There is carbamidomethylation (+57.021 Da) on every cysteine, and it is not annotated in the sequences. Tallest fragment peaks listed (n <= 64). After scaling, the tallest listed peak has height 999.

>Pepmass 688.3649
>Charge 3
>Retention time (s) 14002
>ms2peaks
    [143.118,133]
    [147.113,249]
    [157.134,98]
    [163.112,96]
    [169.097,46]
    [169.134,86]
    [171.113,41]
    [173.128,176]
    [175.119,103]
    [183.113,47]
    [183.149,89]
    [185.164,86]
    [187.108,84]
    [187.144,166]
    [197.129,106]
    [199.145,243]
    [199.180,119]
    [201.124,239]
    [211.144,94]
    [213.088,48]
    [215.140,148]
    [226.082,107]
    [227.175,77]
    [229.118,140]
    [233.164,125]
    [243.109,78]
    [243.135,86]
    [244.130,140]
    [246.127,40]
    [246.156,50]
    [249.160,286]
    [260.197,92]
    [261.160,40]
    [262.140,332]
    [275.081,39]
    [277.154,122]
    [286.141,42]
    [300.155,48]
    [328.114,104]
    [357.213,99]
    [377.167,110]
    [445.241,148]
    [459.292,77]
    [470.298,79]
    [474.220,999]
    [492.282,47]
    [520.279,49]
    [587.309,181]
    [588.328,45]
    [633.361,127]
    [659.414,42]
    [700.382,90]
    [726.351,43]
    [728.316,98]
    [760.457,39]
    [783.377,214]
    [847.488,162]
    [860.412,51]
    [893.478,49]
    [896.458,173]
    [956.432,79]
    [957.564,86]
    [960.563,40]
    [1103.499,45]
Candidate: LYSGVLITLENCLLPDDK, 0.99
Mods: only the fixed ones | Elemental formula: C92H151N21O30S | Calculated monoisotopic mass: 2062.0656 Da | Precursor error: +3.5 ppm | Share of listed intensity explained: 56% | Source protein: Cyclin-L2 (CCNL2, Q96S94) | Protein's organism: Homo sapiens | Order not shown by the fragments: L1-Y2, S3-V5, I7-T8, E10-N11
Ions assigned: {"147.11": "y1", "262.14": "y2", "377.17": "y3", "474.22": "y4", "587.31": "y5", "700.38": "y6", "860.41": "y7", "1103.50": "y9", "277.15": "b2", "520.28": "b5", "633.36": "b6", "847.49": "b8", "960.56": "b9", "244.13": "y2-18", "956.43": "y8-18", "249.16": "a2", "492.28": "a5", "183.15": "int LP-28", "187.14": "int IT-28", "197.13": "int IT-18", "199.18": "int LI-28", "211.14": "int LP", "213.09": "int PD", "215.14": "int IT", "227.18": "int LI", "243.14": "int LE", "275.08": "int NC", "328.11": "int PDD", "357.21": "int SGVL"}

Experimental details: organism=Homo sapiens. Sample details: material: cell line; strain: OVCAR3. Proteins were cut into peptides with trypsin. The method of fragmentation was HCD.